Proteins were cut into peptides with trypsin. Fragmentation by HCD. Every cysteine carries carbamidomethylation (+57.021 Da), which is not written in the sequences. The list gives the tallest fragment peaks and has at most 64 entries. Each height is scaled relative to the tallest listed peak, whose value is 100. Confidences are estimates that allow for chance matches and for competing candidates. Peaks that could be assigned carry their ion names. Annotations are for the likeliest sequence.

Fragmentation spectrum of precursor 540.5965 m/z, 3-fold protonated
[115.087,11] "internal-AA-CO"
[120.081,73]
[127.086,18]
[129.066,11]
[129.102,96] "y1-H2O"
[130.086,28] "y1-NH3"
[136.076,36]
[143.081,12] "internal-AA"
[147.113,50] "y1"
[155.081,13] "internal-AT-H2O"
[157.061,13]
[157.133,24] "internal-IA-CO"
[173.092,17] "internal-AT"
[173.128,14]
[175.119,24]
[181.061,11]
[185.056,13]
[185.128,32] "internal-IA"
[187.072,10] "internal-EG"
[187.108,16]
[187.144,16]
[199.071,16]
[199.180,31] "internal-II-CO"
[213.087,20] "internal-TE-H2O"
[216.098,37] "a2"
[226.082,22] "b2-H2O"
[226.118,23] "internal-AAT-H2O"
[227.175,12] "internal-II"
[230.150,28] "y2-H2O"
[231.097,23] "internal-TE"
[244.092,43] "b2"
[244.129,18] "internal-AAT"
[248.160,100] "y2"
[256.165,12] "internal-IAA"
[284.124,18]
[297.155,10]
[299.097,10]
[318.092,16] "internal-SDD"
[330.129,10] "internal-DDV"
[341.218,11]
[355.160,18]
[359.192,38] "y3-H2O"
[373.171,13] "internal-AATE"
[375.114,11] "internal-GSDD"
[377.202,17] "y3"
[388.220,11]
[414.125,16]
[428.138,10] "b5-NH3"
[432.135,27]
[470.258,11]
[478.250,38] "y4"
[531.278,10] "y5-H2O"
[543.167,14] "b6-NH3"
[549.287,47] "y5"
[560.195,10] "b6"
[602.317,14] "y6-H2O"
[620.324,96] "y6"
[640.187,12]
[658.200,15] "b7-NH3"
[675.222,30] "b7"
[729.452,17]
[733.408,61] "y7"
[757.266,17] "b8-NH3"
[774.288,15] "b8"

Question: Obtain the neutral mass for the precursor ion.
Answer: Applying (m/z − 1.00728) × 3 yields 1618.768 Da.

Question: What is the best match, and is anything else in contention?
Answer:
1. NEGGSDDVIIAATETK | very strong, 99%

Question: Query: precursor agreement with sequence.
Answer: Theoretical m/z = 540.5968, thus error = -0.6 ppm.

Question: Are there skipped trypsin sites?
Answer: There are none.

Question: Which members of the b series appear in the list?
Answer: b2, b6, b7 and b8.